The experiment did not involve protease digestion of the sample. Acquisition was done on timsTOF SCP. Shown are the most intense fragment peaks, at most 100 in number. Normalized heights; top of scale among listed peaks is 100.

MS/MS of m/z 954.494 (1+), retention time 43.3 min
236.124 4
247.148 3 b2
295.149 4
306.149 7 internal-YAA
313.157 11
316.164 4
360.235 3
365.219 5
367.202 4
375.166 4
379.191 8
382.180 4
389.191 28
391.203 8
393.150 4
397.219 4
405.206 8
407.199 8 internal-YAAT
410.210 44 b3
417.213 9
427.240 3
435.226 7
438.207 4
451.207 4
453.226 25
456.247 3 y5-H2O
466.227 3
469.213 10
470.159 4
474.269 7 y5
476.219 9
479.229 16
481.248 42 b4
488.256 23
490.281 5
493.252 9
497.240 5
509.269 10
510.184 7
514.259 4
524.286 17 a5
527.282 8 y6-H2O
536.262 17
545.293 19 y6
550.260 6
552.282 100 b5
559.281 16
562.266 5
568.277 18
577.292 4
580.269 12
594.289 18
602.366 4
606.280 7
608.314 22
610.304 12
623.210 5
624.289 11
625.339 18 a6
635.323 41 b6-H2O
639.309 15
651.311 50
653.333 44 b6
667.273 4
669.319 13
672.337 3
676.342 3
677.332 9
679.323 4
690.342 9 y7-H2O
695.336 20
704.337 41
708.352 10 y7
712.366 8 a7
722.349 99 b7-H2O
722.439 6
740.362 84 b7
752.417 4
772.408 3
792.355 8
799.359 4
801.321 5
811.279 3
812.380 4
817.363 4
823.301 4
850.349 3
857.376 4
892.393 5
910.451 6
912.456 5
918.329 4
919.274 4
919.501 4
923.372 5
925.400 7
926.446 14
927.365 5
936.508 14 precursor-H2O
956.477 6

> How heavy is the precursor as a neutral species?
Computed: 953.487 Da. Method: (m/z − 1.00728) × 1.

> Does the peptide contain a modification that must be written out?
No reportable modification.

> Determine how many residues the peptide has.
The peptide is 9 residues long.

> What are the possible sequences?
- FVYAATSPV	confident

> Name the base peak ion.
m/z 552.282 is due to b5, that is, the first 5 residues (FVYAA), charge 1+.

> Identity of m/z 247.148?
The signal at m/z 247.148 is annotated b2: the first 2 residues (FV), charge 1+.

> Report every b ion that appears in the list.
b2, b3, b4, b5, b6 and b7.